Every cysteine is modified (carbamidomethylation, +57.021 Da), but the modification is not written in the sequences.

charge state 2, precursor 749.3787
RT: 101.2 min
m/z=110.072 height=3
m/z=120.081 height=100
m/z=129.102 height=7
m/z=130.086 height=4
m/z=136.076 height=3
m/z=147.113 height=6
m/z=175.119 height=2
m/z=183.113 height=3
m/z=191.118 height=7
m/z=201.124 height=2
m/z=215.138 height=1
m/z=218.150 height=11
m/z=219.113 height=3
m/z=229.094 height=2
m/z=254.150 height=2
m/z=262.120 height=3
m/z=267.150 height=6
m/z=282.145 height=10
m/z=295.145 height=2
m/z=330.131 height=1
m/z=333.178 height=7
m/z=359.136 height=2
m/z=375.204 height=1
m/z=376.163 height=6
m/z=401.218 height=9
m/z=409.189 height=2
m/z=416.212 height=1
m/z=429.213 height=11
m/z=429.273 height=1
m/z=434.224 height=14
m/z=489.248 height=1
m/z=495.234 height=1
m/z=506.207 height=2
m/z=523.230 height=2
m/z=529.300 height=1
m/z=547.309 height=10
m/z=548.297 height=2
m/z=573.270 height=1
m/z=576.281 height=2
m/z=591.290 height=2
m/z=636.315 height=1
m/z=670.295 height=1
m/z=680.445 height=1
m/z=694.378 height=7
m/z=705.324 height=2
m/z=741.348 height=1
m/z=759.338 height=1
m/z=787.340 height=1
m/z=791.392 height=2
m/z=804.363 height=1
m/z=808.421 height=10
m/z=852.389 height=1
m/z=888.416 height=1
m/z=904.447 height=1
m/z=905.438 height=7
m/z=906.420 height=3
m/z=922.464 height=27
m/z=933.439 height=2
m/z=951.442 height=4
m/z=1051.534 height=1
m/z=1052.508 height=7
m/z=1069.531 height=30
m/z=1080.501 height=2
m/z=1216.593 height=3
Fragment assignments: 147.113 y1; 218.150 y2; 333.178 y3; 434.224 y4; 547.309 y5; 694.378 y6; 808.421 y7; 922.464 y8; 1069.531 y9; 1216.593 y10; 282.145 b3; 429.213 b4; 576.281 b5; 804.363 b7; 951.442 b8; 129.102 y1-H2O; 130.086 y1-NH3; 201.124 y2-NH3; 416.212 y4-H2O; 529.300 y5-H2O; 791.392 y7-NH3; 904.447 y8-H2O; 905.438 y8-NH3; 1052.508 y9-NH3; 787.340 b7-NH3; 183.113 a2; 254.150 a3; 401.218 a4; 191.118 AF-CO internal; 215.138 LT internal; 219.113 AF internal; 229.094 NN internal; 262.120 FN internal; 267.150 FF-CO internal; 295.145 FF internal; 375.204 NFL internal; 376.163 FNN internal; 409.189 FFN internal; 489.248 NNFL internal; 523.230 FFNN internal; 120.081 imm F
Putative peptide: [Glu->pyro-Glu]-EVAFFNNFLTDAK, likely, 75%
Neutral mass: 1496.743 Da

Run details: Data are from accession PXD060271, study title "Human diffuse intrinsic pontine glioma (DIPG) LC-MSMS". This sample is of Homo sapiens origin. The peptides result from digestion with trypsin. Mass spectrometer: Q Exactive HF. Fragmentation method: HCD.